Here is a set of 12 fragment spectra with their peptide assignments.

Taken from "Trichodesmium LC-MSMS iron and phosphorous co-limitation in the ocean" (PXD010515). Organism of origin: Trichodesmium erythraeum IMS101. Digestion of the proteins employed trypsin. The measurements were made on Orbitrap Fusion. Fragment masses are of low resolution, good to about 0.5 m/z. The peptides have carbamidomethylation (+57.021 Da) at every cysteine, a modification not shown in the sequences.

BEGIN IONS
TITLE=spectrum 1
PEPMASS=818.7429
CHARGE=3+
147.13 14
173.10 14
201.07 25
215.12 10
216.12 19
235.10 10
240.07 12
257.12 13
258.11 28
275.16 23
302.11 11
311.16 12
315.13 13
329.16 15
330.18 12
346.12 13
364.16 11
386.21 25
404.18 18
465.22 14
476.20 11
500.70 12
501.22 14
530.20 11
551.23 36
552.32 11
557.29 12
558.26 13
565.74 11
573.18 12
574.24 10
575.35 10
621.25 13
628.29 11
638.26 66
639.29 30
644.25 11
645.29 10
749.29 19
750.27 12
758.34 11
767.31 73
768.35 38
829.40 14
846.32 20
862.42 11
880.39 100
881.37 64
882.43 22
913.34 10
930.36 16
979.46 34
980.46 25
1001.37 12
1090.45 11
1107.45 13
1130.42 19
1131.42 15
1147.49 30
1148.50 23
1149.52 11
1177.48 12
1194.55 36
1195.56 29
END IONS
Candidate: LSQFNANATAEISQVIESFEQK
ID confidence: confident
Modified residues: none
Neutral mass: 2453.207 Da
Residues whose order the peaks leave open: L1-S2, N5-A8, T9-E11
Fragment matches:
mz,ion
880.39,y7
767.31,y6
638.26,y5
881.37,y7 isotope
768.35,y6 isotope
551.23,y4
1194.55,y10
979.46,y8
1147.49,b11
639.29,y5 isotope
1195.56,y10 isotope
258.11,y2-NH3
980.46,y8 isotope
201.07,b2
386.21,y3-H2O
1148.50,b11 isotope
275.16,y2
846.32,b8
749.29,y6-H2O
404.18,y3
930.36,b9-NH3
329.16,b3
147.13,y1
173.10,a2
621.25,y5-NH3
1107.45,y9
257.12,y2-H2O
573.18,b5-NH3
311.16,b3-H2O
1177.48,y10-NH3
644.25,b6-NH3
758.34,b7-NH3
552.32,y4 isotope
476.20,b4
1090.45,b20^2 or y9-NH3
862.42,y7-H2O

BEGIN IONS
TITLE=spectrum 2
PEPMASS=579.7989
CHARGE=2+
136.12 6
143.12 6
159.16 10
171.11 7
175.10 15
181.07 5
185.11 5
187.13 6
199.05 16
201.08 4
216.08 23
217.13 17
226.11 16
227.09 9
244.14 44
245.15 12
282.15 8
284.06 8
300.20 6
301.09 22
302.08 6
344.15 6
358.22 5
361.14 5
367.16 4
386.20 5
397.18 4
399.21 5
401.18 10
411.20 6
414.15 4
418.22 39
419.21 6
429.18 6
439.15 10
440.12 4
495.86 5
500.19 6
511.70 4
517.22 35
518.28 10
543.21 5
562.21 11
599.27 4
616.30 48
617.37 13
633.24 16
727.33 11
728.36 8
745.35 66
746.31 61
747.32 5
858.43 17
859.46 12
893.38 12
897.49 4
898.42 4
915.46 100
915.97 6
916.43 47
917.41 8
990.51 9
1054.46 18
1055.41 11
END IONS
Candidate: NEGLEVVGWR
ID confidence: confident
Modified residues: none
Neutral mass: 1157.583 Da
Residues whose order the peaks leave open: N1-E2
Fragment matches:
mz,ion
915.46,y8
745.35,y6
616.30,y5
244.14,b2
418.22,y3
517.22,y4
216.08,a2
301.09,b3
858.43,y7
226.11,b2-H2O
175.10,y1
617.37,y5 isotope
859.46,y7 isotope
727.33,y6-H2O
401.18,y3-NH3
518.28,y4 isotope
159.16,immonium W
284.06,b3-NH3
500.19,y4-NH3
344.15,y2-NH3
419.21,y3 isotope
386.20,a4
361.14,y2
543.21,b5
898.42,y8-NH3
599.27,y5-NH3
414.15,b4
897.49,y8-H2O
397.18,b4-NH3

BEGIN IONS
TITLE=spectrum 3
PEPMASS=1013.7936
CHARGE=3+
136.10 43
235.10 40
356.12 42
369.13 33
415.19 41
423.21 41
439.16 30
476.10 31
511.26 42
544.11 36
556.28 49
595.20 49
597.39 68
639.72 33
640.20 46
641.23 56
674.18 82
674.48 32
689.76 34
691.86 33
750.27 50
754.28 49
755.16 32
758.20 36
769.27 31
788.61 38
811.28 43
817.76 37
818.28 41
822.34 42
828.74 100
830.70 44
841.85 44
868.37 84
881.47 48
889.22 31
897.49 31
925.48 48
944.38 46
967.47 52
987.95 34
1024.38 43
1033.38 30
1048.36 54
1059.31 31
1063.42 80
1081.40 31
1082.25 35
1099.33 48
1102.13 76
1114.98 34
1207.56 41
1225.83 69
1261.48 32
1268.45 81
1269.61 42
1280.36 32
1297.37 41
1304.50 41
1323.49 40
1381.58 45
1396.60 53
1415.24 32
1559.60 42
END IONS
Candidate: AAIDEEM(ox)AHDPTVYVLGEDVGHYGGSYK
ID confidence: probable
Modified residues: oxidation on M7
Neutral mass: 3038.359 Da
Residues whose order the peaks leave open: A1-D10, P11-T12, G17-E18, G24-K28
Fragment matches:
mz,ion
868.37,y8
674.18,y6
1268.45,y12
1396.60,b13
967.47,y9
1099.33,b10
1381.58,y13
136.10,immonium Y
811.28,y7
822.34,y15^2
511.26,y5
1269.61,y12 isotope
1559.60,b14
1297.37,b12
1082.25,y10
1114.98,b21^2

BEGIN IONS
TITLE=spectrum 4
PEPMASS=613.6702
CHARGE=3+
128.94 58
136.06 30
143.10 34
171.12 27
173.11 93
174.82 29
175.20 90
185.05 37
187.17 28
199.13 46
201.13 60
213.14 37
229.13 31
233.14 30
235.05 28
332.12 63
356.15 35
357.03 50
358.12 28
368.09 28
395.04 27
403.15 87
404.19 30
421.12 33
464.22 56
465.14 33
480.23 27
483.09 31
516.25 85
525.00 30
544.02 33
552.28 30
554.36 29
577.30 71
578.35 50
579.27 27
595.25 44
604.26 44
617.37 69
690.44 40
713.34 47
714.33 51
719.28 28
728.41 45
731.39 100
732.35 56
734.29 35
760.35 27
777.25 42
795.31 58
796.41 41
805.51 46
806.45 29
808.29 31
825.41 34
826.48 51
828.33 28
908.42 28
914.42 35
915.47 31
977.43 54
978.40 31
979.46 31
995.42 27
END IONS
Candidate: SILNHTEISLNTIIDR
ID confidence: confident
Modified residues: none
Neutral mass: 1837.989 Da
Residues whose order the peaks leave open: S1-I2, L3-E7, I14-D15
Fragment matches:
mz,ion
731.39,y6
173.11,a2
175.20,y1
403.15,y3
516.25,y4
617.37,y5
201.13,b2
795.31,b7
732.35,y6 isotope
404.19,y3 isotope
908.42,b8
719.28,b13^2
995.42,b9

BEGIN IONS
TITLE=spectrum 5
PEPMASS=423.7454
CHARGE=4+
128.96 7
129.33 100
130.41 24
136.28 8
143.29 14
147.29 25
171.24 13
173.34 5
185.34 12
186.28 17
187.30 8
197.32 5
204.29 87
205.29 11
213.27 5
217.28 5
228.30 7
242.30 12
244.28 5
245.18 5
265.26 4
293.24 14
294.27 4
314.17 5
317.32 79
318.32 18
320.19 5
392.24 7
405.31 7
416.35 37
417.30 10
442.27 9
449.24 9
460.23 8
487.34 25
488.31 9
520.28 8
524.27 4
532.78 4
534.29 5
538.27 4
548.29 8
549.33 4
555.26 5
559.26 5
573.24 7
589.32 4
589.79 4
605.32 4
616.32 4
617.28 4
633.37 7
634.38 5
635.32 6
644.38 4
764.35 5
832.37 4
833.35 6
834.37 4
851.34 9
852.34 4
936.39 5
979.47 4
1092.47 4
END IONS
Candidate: IKYEVKDESLAVLGK
ID confidence: confident
Modified residues: none
Neutral mass: 1690.952 Da
Residues whose order the peaks leave open: I1-K2, K6-D7, E8-L10
Fragment matches:
mz,ion
129.33,y1-H2O
204.29,y2
317.32,y3
416.35,y4
487.34,y5
147.29,y1
186.28,y2-H2O
293.24,b7^3
242.30,b2
417.30,y4 isotope
488.31,y5 isotope
136.28,immonium Y
633.37,b5
405.31,b3
244.28,y5^2
534.29,b4
644.38,y12^2

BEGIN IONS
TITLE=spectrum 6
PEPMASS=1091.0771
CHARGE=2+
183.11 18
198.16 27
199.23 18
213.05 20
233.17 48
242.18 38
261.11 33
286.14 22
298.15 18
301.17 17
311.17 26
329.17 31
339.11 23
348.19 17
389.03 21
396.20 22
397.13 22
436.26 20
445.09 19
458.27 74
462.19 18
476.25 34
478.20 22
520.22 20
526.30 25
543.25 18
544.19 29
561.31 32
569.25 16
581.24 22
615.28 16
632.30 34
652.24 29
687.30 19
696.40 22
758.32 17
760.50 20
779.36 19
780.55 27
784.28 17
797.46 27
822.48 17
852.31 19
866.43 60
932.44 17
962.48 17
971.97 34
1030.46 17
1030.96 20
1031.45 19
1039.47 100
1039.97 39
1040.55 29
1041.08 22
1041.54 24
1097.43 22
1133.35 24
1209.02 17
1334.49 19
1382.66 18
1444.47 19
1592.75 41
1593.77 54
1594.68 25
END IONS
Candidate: FLQSIPLGQTTESFIGSDLK
ID confidence: probable
Modified residues: none
Neutral mass: 2180.140 Da
Residues whose order the peaks leave open: F1-L2, P6-L7, G8-E12, I15-G16, S17-K20
Fragment matches:
mz,ion
458.27,b4-H2O
866.43,y8
233.17,a2
1592.75,y15
242.18,y2-H2O
632.30,y6
476.25,b4
261.11,b2
561.31,a5
389.03,b3
779.36,y7
445.09,y4-NH3
462.19,y4
1382.66,y13
615.28,y6-NH3

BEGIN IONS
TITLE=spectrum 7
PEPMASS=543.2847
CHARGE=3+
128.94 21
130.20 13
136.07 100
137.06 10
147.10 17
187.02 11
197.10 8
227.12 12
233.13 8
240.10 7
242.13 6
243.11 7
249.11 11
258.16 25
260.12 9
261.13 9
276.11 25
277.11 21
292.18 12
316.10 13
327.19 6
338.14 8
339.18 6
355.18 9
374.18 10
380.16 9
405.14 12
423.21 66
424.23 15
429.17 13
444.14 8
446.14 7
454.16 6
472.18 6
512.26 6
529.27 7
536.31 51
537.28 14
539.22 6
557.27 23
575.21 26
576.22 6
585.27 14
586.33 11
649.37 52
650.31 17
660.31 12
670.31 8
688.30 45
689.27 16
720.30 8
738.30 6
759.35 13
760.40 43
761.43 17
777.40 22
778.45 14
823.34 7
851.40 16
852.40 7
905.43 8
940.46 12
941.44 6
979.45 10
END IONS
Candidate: MKGEELYQLLFEK
ID confidence: confident
Modified residues: none
Neutral mass: 1626.832 Da
Residues whose order the peaks leave open: M1-K2, G3-E4
Fragment matches:
mz,ion
136.07,immonium Y
423.21,y3
649.37,y5
536.31,y4
688.30,b6
760.40,y6-NH3
575.21,b5
258.16,y2-H2O
276.11,y2
557.27,b5-H2O
777.40,y6
761.43,y6-NH3 isotope
650.31,y5 isotope
147.10,y1
689.27,b6 isotope
851.40,b7
424.23,y3 isotope
778.45,y6 isotope
537.28,y4 isotope
429.17,b4-NH3
405.14,y3-H2O
940.46,y7
979.45,b8
260.12,b2
380.16,y6-H2O^2
670.31,b6-H2O
446.14,b4
243.11,b2-NH3
852.40,b7 isotope
576.22,b5 isotope
242.13,b2-H2O
941.44,y7 isotope

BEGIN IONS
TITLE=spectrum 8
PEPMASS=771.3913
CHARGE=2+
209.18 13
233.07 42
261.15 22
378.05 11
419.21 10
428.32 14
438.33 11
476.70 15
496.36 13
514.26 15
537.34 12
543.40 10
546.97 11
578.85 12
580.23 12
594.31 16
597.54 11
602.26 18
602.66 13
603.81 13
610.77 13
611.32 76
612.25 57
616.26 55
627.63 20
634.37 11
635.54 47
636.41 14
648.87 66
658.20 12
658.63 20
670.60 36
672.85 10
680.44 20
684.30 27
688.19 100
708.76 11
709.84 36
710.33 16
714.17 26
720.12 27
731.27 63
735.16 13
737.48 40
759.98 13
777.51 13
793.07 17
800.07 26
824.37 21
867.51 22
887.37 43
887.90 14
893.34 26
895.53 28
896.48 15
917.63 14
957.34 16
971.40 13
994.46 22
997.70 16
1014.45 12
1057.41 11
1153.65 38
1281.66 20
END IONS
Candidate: M(ox)LEGTVANVPPQGGR
ID confidence: probable
Modified residues: oxidation on M1
Neutral mass: 1540.768 Da
Residues whose order the peaks leave open: M1-L2, E3-T5, P11-R15
Fragment matches:
mz,ion
611.32,y6
233.07,a2
895.53,y9
261.15,b2
994.46,y10
824.37,y8
1281.66,y13
710.33,y7
594.31,y6-NH3
514.26,y5
896.48,y9 isotope
419.21,a4

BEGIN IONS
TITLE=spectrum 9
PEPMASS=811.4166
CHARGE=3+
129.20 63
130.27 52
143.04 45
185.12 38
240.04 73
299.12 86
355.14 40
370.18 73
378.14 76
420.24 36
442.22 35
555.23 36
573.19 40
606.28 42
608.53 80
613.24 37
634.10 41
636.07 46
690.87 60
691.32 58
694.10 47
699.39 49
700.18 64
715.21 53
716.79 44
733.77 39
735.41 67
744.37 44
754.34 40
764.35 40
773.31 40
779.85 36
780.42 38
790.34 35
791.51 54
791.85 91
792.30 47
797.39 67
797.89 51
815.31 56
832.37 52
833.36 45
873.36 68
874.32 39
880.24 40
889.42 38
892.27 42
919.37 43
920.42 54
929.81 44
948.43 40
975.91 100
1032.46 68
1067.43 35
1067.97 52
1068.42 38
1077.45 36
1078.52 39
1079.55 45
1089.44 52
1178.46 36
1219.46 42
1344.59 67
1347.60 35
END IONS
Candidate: GLQALGAEVHIEHGMVNANISGSK
ID confidence: probable
Modified residues: none
Neutral mass: 2431.228 Da
Residues whose order the peaks leave open: G1-Q3, G6-V9, H10-I11, E12-H13, G14-M15, N17-I20, S21-K24
Fragment matches:
mz,ion
975.91,y19^2
299.12,b3
378.14,y4
370.18,b4
1032.46,y20^2
797.39,y15^2
1067.97,y21^2
1089.44,b11
143.04,a2
889.42,y9
1077.45,y11
790.34,y8

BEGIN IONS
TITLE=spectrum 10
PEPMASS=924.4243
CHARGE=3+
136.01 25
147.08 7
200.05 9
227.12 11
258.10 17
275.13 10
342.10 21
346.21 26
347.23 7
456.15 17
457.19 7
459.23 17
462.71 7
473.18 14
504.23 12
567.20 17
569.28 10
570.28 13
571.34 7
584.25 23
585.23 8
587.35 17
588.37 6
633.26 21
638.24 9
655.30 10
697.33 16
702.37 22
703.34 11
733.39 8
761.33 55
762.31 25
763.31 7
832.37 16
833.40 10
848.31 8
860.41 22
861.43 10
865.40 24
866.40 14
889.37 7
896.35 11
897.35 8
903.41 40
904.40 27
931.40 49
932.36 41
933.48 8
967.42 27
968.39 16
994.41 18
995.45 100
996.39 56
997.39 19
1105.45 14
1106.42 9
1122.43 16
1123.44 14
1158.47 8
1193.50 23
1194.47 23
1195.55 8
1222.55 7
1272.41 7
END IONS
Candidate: RM(ox)TVEQYAPEDNQAQEYDQLAQK
ID confidence: confident
Modified residues: oxidation on M2
Neutral mass: 2770.251 Da
Residues whose order the peaks leave open: R1-V4, P9-Q13
Fragment matches:
mz,ion
995.45,b8
996.39,b8 isotope
761.33,b6
967.42,a8
346.21,y3
762.31,b6 isotope
136.01,immonium Y
865.40,y7
1193.50,y10
702.37,y6
633.26,b5
994.41,y8
258.10,y2-NH3
459.23,y4
587.35,y5
1122.43,y9
866.40,y7 isotope
1105.45,y9-NH3
1123.44,y9 isotope
570.28,y5-NH3
504.23,b4
703.34,y6 isotope
896.35,a7
569.28,y5-H2O
275.13,y2
1106.42,y9-NH3 isotope
733.39,a6
848.31,y7-NH3
147.08,y1
571.34,y5-NH3 isotope
462.71,b7^2
588.37,y5 isotope

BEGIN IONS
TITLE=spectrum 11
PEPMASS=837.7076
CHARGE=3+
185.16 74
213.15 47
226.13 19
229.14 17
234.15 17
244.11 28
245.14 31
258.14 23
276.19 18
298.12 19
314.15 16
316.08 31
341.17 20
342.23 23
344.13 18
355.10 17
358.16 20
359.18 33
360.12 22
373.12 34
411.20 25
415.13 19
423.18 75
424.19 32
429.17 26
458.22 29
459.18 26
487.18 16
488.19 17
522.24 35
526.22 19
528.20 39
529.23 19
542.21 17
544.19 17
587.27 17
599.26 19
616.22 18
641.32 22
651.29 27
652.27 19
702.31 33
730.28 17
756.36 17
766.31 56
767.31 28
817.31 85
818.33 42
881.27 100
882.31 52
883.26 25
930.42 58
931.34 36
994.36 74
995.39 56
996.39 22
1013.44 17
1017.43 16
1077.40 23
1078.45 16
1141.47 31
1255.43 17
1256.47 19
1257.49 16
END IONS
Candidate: LVEGEIDQEDQNFLDDEVM(ox)EK
ID confidence: confident
Modified residues: oxidation on M19
Neutral mass: 2510.101 Da
Residues whose order the peaks leave open: L1-V2, G4-E5, Q8-E9, D10-Q11, E20-K21
Fragment matches:
mz,ion
881.27,y7
423.18,y3
185.16,a2
994.36,y8
766.31,y6
882.31,y7 isotope
213.15,b2
528.20,b5
522.24,y4
1141.47,y9
767.31,y6 isotope
651.29,y5
258.14,y2-H2O
342.23,b3
641.32,b6
1256.47,b11
529.23,b5 isotope
276.19,y2
1013.44,b9
1255.43,y10
756.36,b7
314.15,a3
1257.49,b11 isotope

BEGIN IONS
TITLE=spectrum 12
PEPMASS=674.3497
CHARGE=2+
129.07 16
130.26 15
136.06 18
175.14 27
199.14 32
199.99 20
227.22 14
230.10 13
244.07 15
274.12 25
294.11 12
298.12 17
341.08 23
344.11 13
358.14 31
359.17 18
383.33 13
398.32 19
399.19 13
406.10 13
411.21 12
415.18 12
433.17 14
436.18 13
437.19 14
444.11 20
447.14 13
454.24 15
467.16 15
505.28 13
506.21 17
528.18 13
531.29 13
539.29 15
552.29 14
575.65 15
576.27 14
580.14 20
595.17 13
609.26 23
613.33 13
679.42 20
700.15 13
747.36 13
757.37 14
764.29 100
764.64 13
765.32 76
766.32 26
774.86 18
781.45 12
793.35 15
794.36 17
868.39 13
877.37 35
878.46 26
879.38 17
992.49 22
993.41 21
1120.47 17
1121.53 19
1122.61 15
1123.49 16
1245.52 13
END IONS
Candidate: INQDLPSIYER
ID confidence: confident
Modified residues: none
Neutral mass: 1346.685 Da
Residues whose order the peaks leave open: I1-N2, P6-S7, Y9-E10
Fragment matches:
mz,ion
764.29,y6
877.37,y7
175.14,y1
992.49,y8
580.14,y4
136.06,immonium Y
1120.47,y9
467.16,y3